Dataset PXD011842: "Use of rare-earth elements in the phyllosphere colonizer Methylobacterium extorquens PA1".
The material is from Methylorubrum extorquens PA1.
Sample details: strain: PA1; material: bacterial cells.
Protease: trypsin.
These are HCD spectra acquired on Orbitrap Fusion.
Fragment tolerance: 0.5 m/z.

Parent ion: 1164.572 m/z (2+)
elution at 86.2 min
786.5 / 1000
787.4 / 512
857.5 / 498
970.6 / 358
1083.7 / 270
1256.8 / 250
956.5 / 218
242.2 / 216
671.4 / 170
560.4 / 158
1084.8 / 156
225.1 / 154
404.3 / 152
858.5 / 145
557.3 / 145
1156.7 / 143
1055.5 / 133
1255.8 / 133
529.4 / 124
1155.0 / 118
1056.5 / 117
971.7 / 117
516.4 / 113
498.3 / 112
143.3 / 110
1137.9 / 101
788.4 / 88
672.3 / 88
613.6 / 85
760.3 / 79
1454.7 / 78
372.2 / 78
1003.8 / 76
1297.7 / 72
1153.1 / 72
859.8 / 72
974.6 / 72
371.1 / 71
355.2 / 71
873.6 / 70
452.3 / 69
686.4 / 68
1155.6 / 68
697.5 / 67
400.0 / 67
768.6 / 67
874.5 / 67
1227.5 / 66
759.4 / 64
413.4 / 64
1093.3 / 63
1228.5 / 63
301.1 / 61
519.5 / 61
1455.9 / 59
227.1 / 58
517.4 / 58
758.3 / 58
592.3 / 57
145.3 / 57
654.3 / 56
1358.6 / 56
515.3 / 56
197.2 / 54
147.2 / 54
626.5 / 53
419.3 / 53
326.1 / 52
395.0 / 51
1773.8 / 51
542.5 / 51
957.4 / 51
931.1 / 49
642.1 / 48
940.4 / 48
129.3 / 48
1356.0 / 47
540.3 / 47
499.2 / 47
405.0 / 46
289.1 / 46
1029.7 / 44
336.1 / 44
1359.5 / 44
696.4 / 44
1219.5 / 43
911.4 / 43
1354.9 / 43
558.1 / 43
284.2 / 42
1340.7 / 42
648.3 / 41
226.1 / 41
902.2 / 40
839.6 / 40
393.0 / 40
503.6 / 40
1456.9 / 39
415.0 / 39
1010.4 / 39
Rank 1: [+57.0215]-SPEWNSDTVTAILAPEGVDAAK
Match confidence: moderate
Other contenders: nothing close
Precursor neutral mass: 2327.129 Da
Peak labels: 786.5 (y8); 787.4 (y8 isotope); 857.5 (y9); 970.6 (y10); 1083.7 (y11); 956.5 (b8-H2O); 242.2 (b2); 671.4 (b5); 560.4 (y6); 1084.8 (y11 isotope); 404.3 (y4); 858.5 (y9 isotope); 557.3 (b4); 1055.5 (b9-H2O); 1255.8 (y13); 529.4 (a4); 971.7 (y10 isotope); 672.3 (b5 isotope); 1454.7 (b13-NH3); 974.6 (b8); 1155.6 (precursor-H2O^2+); 1227.5 (b11-H2O); 758.3 (b6); 145.3 (b1); 654.3 (b5-NH3); 1358.6 (b12); 147.2 (y1); 1359.5 (b12 isotope); 1354.9 (y14); 558.1 (b4 isotope); 1340.7 (b12-H2O); 839.6 (y9-H2O)